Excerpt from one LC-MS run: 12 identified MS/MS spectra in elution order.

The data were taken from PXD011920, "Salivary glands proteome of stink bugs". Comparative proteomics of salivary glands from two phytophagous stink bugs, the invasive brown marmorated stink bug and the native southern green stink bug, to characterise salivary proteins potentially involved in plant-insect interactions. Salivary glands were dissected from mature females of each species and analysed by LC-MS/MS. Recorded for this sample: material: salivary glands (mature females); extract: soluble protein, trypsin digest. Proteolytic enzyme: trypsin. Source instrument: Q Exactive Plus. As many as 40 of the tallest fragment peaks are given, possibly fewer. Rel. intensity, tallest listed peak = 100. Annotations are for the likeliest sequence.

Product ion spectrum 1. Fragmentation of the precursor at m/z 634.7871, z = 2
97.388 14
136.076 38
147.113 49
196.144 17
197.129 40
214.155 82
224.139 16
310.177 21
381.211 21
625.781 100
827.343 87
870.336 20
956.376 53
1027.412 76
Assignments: 136.076: imm Y, 147.113: y1, 214.155: a2, 224.139: b2-H2O, 310.177: y2, 381.211: y3, 625.781: precursor-H2O(2+), 827.343: y7, 870.336: b8-H2O, 956.376: y8, 1027.412: y9
Peptide: QLAESDEDAYK (confidence 0.99)
Precursor mass error: +2.2 ppm
Cleavages seen: 6 of 10
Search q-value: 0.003

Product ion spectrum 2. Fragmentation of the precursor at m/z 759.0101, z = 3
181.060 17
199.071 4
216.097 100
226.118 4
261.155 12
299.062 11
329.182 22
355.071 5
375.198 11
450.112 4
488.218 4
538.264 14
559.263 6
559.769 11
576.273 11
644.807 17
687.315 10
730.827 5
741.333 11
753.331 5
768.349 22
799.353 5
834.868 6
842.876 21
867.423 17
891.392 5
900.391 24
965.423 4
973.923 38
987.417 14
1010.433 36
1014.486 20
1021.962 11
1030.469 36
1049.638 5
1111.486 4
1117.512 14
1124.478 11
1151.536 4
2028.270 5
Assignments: 199.071: b2-NH3, 216.097: b2, 261.155: y2, 329.182: b3, 687.315: y17(3+), 730.827: y12(2+), 753.331: precursor-NH3(3+), 799.353: y13(2+), 842.876: y14(2+), 891.392: y15-H2O(2+), 900.391: y15(2+), 973.923: y16(2+), 1021.962: y17-NH3(2+), 1030.469: y17(2+)
Peptide: SQLFDSHADHHFVNEYSNK (confidence 0.90)
Precursor mass error: -0.2 ppm
Cleavages seen: 7 of 18
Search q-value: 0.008

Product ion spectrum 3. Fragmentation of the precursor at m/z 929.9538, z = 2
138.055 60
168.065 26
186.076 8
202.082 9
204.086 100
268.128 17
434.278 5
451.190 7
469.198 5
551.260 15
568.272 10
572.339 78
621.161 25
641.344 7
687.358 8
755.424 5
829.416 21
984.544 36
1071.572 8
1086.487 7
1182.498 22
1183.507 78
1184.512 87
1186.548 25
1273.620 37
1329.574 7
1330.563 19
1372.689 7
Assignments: 202.082: b2, 469.198: b5-H2O, 568.272: b6-H2O, 572.339: y6, 687.358: y7, 829.416: y17(2+), 984.544: y10, 1071.572: y11, 1273.620: y13, 1372.689: y14
Peptide: SNPSTVSDSPVTDPGSAIK (confidence 0.90)
Precursor mass error: -1.4 ppm
Cleavages seen: 7 of 18
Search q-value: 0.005

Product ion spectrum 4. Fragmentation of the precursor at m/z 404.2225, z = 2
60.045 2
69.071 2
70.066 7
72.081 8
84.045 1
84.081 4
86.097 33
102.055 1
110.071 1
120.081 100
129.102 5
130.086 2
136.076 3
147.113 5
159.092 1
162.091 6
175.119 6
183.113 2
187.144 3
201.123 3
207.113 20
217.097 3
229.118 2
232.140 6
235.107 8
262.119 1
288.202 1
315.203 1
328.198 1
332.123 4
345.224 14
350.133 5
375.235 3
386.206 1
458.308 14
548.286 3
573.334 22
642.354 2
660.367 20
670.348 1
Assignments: 60.045: imm S, 86.097: imm L/I, 120.081: imm F, 175.119: y1, 201.123: int DI-CO, 207.113: a2, 217.097: b2-H2O, 229.118: int DI, 232.140: y2, 235.107: b2, 328.198: y3-NH3, 332.123: b3-H2O, 345.224: y3, 350.133: b3, 458.308: y4, 573.334: y5, 642.354: y6-H2O, 660.367: y6
Peptide: FSDILGR (confidence 0.99)
Precursor mass error: +2.2 ppm
Cleavages seen: 6 of 6
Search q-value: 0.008

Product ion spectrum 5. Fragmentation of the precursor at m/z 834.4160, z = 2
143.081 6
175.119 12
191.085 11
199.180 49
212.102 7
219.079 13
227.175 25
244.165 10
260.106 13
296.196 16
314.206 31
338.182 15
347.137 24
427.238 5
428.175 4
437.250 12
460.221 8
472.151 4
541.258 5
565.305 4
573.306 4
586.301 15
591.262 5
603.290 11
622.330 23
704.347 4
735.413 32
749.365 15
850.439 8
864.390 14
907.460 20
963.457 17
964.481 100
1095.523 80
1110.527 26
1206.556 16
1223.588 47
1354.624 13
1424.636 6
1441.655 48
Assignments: 175.119: y1, 191.085: int SM-CO, 199.180: a2, 219.079: int SM, 227.175: b2, 260.106: int MQ, 296.196: b3-H2O, 314.206: b3, 338.182: y2, 347.137: int SMQ, 427.238: b4-H2O, 437.250: y3, 460.221: int ISMQ, 565.305: y4, 573.306: b5, 603.290: y11-H2O(2+), 622.330: y5, 704.347: b6, 735.413: y6, 850.439: y7, 907.460: y8, 964.481: y9, 1095.523: y10, 1206.556: y11-NH3, 1223.588: y11, 1354.624: y12, 1424.636: y13-NH3, 1441.655: y13
Peptide: LISMQMGGDLGQVYR (confidence 0.99)
Precursor mass error: +0.2 ppm
Cleavages seen: 13 of 14
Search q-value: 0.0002

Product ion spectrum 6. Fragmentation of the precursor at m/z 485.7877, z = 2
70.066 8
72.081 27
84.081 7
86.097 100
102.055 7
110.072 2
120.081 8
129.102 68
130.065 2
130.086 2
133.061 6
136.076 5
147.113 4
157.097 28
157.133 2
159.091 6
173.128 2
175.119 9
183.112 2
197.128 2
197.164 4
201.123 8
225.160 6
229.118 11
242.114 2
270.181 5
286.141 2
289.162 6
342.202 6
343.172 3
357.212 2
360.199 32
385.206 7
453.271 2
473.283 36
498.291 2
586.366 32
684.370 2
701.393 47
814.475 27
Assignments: 72.081: imm V, 86.097: imm L/I, 129.102: a2, 157.097: b2, 175.119: y1, 201.123: int LD-CO, 229.118: int LD, 270.181: b3, 289.162: y2, 342.202: int LDL, 343.172: y3-NH3, 357.212: a4, 360.199: y3, 385.206: b4, 473.283: y4, 498.291: b5, 586.366: y5, 684.370: y6-NH3, 701.393: y6, 814.475: y7
Peptide: GVLDLLANR (confidence 0.99)
Precursor mass error: +0.1 ppm
Cleavages seen: 7 of 8
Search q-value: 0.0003

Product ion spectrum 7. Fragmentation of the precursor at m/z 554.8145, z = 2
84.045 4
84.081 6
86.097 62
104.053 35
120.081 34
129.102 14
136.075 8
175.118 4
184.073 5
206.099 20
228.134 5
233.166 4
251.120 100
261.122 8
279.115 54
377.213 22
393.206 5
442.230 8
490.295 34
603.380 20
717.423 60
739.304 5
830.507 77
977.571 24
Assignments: 86.097: imm L/I, 104.053: imm M, 120.081: imm F, 175.118: y1, 228.134: int LN, 251.120: a2, 279.115: b2, 377.213: y3, 490.295: y4, 603.380: y5, 717.423: y6, 830.507: y7, 977.571: y8
Peptide: MFLNLLTTR (confidence 0.99)
Precursor mass error: +3.1 ppm
Cleavages seen: 7 of 8
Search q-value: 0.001

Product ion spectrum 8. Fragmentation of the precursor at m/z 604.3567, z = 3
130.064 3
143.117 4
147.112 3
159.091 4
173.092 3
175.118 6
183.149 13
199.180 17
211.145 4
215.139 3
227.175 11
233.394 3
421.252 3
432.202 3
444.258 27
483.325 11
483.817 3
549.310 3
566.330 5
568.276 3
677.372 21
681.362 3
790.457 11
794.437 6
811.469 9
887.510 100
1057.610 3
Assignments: 175.118: y1, 183.149: int IP-CO, 199.180: a2, 211.145: int IP, 215.139: int LT, 227.175: b2, 421.252: y3, 444.258: y7(2+), 549.310: y4, 566.330: int PLQQV, 677.372: y5, 790.457: y6, 794.437: b8-NH3, 811.469: b8, 887.510: y7, 1057.610: y9
Peptide: LILTNAQGIPLQQVFR (confidence 0.99)
Precursor mass error: +1.0 ppm
Cleavages seen: 9 of 15
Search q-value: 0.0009

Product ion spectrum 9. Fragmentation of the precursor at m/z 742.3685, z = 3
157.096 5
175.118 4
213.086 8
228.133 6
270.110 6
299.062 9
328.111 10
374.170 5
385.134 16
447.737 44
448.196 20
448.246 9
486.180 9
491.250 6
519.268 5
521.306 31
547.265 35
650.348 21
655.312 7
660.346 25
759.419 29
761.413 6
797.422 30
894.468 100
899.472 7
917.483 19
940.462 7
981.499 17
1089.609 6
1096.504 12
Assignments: 213.086: int PD, 228.133: int GGL, 270.110: int GPD, 328.111: int PDD, 374.170: int PFE, 385.134: int GPDD, 447.737: y8(2+), 448.196: b3, 491.250: y9(2+), 519.268: a4, 521.306: y5, 547.265: b4, 650.348: y6, 660.346: b5, 759.419: b6, 797.422: y7, 894.468: y8, 899.472: b8-H2O, 917.483: b8, 981.499: y9
Peptide: YFHVIVTGPDDSPFEGGLFK (confidence 0.99)
Precursor mass error: -0.2 ppm
Cleavages seen: 10 of 19
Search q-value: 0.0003

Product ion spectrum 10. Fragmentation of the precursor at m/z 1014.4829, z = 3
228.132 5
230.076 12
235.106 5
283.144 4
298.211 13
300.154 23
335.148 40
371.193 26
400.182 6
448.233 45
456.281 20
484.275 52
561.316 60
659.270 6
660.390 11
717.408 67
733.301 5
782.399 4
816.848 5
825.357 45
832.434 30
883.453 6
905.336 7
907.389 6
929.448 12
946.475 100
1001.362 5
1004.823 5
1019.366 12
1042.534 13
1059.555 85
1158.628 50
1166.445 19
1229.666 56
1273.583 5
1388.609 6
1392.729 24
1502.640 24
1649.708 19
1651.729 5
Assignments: 228.132: int LN, 230.076: int DN, 235.106: int YA, 298.211: b3, 300.154: int IGE, 335.148: y2, 400.182: int PSNT, 448.233: y3, 456.281: a5, 484.275: b5, 561.316: y4, 660.390: y5, 717.408: y6, 782.399: b8, 832.434: y7, 883.453: b9, 929.448: y8-NH3, 946.475: y8, 1042.534: y9-NH3, 1059.555: y9, 1158.628: y10, 1229.666: y11, 1273.583: b13, 1388.609: b14, 1392.729: y12, 1502.640: b15, 1649.708: b16
Peptide: AIIGEPSNTSGDMDNFYAVLNDGVLLC[+57.0215]R (confidence 0.99)
Precursor mass error: -0.0 ppm
Cleavages seen: 18 of 27
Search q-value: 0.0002

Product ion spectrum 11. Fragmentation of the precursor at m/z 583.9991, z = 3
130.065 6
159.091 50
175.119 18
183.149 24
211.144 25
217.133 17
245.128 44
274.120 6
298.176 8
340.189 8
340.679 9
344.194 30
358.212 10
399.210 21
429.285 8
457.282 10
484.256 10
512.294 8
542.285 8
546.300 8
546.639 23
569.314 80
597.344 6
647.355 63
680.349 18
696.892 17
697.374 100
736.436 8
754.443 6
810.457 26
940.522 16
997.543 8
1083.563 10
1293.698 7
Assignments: 159.091: imm W, 175.119: y1, 183.149: a2, 211.144: b2, 217.133: int PF-CO, 245.128: int PF, 274.120: int SW, 298.176: int PLS, 340.189: y6-H2O(2+), 340.679: y6-NH3(2+), 344.194: int PFV, 358.212: b3, 399.210: y3, 429.285: a4, 457.282: b4, 484.256: int PLSW, 512.294: y4, 542.285: y9(2+), 546.300: y14(3+), 569.314: y5, 647.355: y11(2+), 680.349: y6-NH3, 696.892: y12(2+), 697.374: y6, 736.436: b7-H2O, 754.443: b7, 810.457: y7, 940.522: b8, 1083.563: y9, 1293.698: y11
Peptide: LPFVPLSWIQGLSHR (confidence 0.99)
Precursor mass error: +1.6 ppm
Cleavages seen: 12 of 14
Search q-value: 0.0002

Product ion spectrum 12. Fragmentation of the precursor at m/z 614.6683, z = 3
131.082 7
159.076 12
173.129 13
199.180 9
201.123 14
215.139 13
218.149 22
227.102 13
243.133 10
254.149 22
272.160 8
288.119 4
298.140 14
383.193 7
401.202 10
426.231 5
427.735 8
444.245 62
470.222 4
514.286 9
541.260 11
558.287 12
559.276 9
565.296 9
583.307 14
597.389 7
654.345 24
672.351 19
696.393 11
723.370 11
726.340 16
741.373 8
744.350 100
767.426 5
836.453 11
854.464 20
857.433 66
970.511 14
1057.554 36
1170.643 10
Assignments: 131.082: a2, 159.076: b2, 201.123: y2-NH3, 215.139: int TL, 218.149: y2, 227.102: int PE, 243.133: int IE, 254.149: b3-H2O, 272.160: b3, 288.119: int ADT, 298.140: int PEA, 401.202: int IADT, 426.231: y4-H2O, 444.245: y4, 541.260: b6-H2O, 558.287: y5, 559.276: b6, 654.345: b7-H2O, 672.351: b7, 726.340: y7-H2O, 744.350: y7, 767.426: b8-H2O, 854.464: b9-H2O, 857.433: y8, 970.511: y9, 1057.554: y10, 1170.643: y11
Peptide: ASIADTLISLIEGNPEAK (confidence 0.99)
Precursor mass error: +2.6 ppm
Cleavages seen: 11 of 17
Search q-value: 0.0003